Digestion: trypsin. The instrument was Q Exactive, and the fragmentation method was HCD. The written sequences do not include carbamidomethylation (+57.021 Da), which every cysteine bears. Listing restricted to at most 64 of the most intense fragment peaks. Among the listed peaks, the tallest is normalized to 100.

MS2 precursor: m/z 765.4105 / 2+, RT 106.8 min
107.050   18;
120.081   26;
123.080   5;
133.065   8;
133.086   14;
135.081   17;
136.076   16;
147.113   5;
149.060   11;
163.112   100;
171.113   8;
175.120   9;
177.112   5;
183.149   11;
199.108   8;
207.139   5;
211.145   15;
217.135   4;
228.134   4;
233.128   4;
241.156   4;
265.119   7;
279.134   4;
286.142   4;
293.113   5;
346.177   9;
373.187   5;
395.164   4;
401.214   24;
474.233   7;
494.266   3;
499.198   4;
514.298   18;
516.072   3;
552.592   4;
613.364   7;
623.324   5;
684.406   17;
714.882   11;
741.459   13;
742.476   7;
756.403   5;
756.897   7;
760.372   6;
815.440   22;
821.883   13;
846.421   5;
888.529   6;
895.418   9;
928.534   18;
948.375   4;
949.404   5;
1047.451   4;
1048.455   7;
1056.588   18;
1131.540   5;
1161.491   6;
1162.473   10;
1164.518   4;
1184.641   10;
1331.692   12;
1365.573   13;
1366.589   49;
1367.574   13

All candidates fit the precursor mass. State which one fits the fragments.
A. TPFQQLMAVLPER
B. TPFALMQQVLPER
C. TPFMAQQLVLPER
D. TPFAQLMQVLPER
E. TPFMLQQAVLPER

It's A: TPFQQLMAVLPER.

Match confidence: almost certain, 99%
Matched peaks:
- F immonium, 120.081
- a2, 171.113
- y1, 175.120
- b2, 199.108
- b3, 346.177
- internal PFQ, 373.187
- y3, 401.214
- b4, 474.233
- y4, 514.298
- y5, 613.364
- y6, 684.406
- y12^2+, 714.882
- precursor-H2O^2+, 756.403
- precursor-NH3^2+, 756.897
- y7, 815.440
- b7, 846.421
- y8, 928.534
- y9, 1056.588
- y10, 1184.641
- y11, 1331.692